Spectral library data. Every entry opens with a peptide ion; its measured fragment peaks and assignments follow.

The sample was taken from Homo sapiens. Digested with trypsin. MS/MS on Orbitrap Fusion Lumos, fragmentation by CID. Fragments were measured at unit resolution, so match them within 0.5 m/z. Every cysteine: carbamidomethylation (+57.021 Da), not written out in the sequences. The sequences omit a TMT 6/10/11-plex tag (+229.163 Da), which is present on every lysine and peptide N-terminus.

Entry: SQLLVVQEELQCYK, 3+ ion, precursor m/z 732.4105
BEGIN PEAKS
376.2, int 527 "y1"
377.3, int 137 "y1 isotope"
387.2, int 83
405.4, int 76
414.4, int 77 "y4^2+"
435.5, int 105 "b6^2+"
486.2, int 111
539.3, int 624 "y2"
540.3, int 240
558.3, int 55 "b3"
564.0, int 256 "b8^2+"
572.1, int 158
599.4, int 88
600.4, int 58
628.3, int 288 "b9^2+"
628.9, int 456
643.7, int 57
644.4, int 59
649.6, int 119
664.1, int 62 "y8^2+"
671.4, int 125 "b4"
672.4, int 92
677.8, int 77
681.5, int 51
684.8, int 123 "b10^2+"
685.5, int 312
695.2, int 61
696.3, int 91
699.4, int 612 "y3"
700.4, int 333 "y3 isotope"
701.2, int 62
713.3, int 61 "y9^2+"
716.3, int 62
723.9, int 93
744.6, int 72
745.4, int 64
749.3, int 96 "b11^2+"
770.5, int 422 "b5"
771.5, int 237 "b5 isotope"
783.8, int 282
788.5, int 72
827.4, int 344 "y4"
828.7, int 490 "b12^2+"
829.5, int 1000
852.6, int 50 "b6-17"
857.2, int 191
858.0, int 90
864.9, int 64
865.5, int 435
869.6, int 295 "b6"
870.5, int 222
896.8, int 56
911.0, int 156
914.4, int 51
940.5, int 90 "y5"
941.4, int 70
959.5, int 133
973.6, int 74
997.6, int 117 "b7"
998.6, int 132
1255.7, int 57 "b9"
1256.7, int 81
1368.8, int 49 "b10"
1369.8, int 91
END PEAKS
Confidence in the match: 99%

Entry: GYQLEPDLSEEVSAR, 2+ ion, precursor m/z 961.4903
BEGIN PEAKS
422.3, int 85 "a2"
432.2, int 120 "y4 or b2-18"
433.2, int 41
450.3, int 129 "b2"
451.2, int 43 "b2 isotope"
550.3, int 70 "a3"
561.3, int 129 "y5 or b3-17"
562.3, int 43
578.3, int 371 "b3"
579.3, int 154 "b3 isotope"
663.4, int 81 "a4"
664.4, int 57
691.4, int 307 "b4"
692.5, int 174 "b4 isotope"
777.4, int 77 "y7"
778.4, int 44 "y7 isotope"
792.4, int 147 "a5"
793.4, int 101
817.1, int 37
820.5, int 916 "b5"
821.5, int 724
864.5, int 75
890.5, int 752 "y8"
891.5, int 647
908.5, int 41
926.1, int 36
930.1, int 35
941.0, int 38
944.1, int 38
946.9, int 39
953.2, int 230
1032.5, int 516 "b7"
1033.5, int 639
1085.5, int 45 "y10-17"
1102.6, int 687 "y10"
1103.5, int 1000
1104.5, int 56
1145.6, int 81 "b8"
1146.6, int 109
1213.6, int 40 "y11-18"
1214.6, int 92 "b9-18 or y11-17"
1231.6, int 161 "y11"
1232.6, int 276 "b9"
1233.6, int 76 "b9 isotope"
1344.7, int 124 "y12"
1345.7, int 274
1361.6, int 53 "b10"
1362.7, int 147
1455.7, int 71 "y13-17"
1456.7, int 83
1473.7, int 110 "b11-17"
1490.7, int 66 "b11"
1491.7, int 221
1590.7, int 128
1636.7, int 94
1677.8, int 41
1693.7, int 101
1730.8, int 38 "b14-17"
1748.8, int 81
1764.8, int 172
1765.8, int 182
1766.8, int 116
1767.7, int 132
1768.8, int 137
END PEAKS
Confidence in the match: 99%

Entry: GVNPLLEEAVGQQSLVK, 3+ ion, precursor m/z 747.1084
BEGIN PEAKS
376.3, int 638 "y1"
377.3, int 132 "y1 isotope"
412.4, int 53
448.3, int 93
457.4, int 46
475.3, int 493 "y2"
476.4, int 202 "y2 isotope"
477.3, int 66
500.3, int 47 "b3"
534.4, int 39
541.6, int 224 "b8^2+"
544.8, int 53
561.3, int 86
577.1, int 558 "b9^2+"
577.9, int 104
588.4, int 161 "y3"
589.4, int 63 "y3 isotope"
613.3, int 53
626.7, int 504 "b10^2+"
632.4, int 96
634.4, int 82
655.1, int 116 "b11^2+"
656.2, int 79
675.5, int 274 "y4"
676.4, int 121 "y4 isotope"
697.5, int 59
698.6, int 60
716.0, int 68
729.6, int 44
730.9, int 245
735.5, int 74
772.5, int 69
774.5, int 46
783.3, int 480 "b13^2+"
803.6, int 108 "y5"
804.5, int 65 "y5 isotope"
817.8, int 225
818.5, int 75
823.5, int 112 "b6"
824.5, int 66 "b6 isotope"
826.9, int 377 "b14^2+"
865.6, int 43
873.9, int 133 "b15-18^2+"
874.6, int 708
883.5, int 139 "b15^2+"
923.8, int 54
924.5, int 41
931.6, int 51 "y6"
932.4, int 123 "b16^2+"
933.1, int 1000
952.5, int 63 "b7"
953.6, int 47 "b7 isotope"
973.5, int 53
988.5, int 185 "y7"
989.6, int 157
1081.4, int 43
1082.6, int 38
1152.6, int 67 "b9"
1153.6, int 81
1232.5, int 44
1251.6, int 145 "b10"
1252.7, int 198
1309.7, int 39
1437.7, int 47
END PEAKS
Confidence in the match: 99%

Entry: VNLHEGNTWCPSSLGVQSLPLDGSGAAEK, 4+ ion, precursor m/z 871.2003
BEGIN PEAKS
376.3, int 130 "y1"
444.2, int 44
505.3, int 243 "y2"
506.3, int 48 "y2 isotope"
547.9, int 37 "b8^2+"
559.3, int 173 "y3-17"
576.4, int 245 "y3"
577.3, int 32 "y3 isotope"
578.4, int 61
587.5, int 170 "y10^2+"
631.9, int 44
641.1, int 119 "b9^2+"
647.4, int 71 "y4"
661.1, int 56
669.3, int 81
673.5, int 37
687.3, int 124 "y5-17 or y12^2+"
704.4, int 129 "y5"
705.3, int 43 "y5 isotope"
712.5, int 34
720.8, int 230 "b10^2+"
721.5, int 143
722.2, int 34
726.9, int 232
732.9, int 152
764.6, int 287
770.6, int 38
772.4, int 74
798.4, int 82
799.4, int 36
800.5, int 502 "y14^2+"
807.5, int 30
813.1, int 60 "b12^2+"
827.4, int 43
843.5, int 107
848.4, int 62 "y7"
851.5, int 33 "a6"
853.5, int 30
904.1, int 44 "b14-18^2+"
913.2, int 183 "b14^2+"
916.4, int 38
927.0, int 70
937.3, int 112
940.1, int 66
941.7, int 103 "b15^2+"
945.9, int 57
963.8, int 105
969.7, int 234
987.6, int 46
991.0, int 98 "b16^2+"
991.6, int 117
993.5, int 232 "b7"
1036.5, int 94
1055.0, int 46 "b17^2+"
1055.6, int 104
1089.8, int 144 "b18-18^2+"
1098.7, int 103 "b18^2+"
1146.4, int 179
1155.4, int 1000 "b19^2+"
1156.3, int 239
1173.7, int 273 "y10"
1174.6, int 165 "y10 isotope"
1260.3, int 63 "b21^2+"
1318.0, int 58
END PEAKS
Confidence in the match: 99%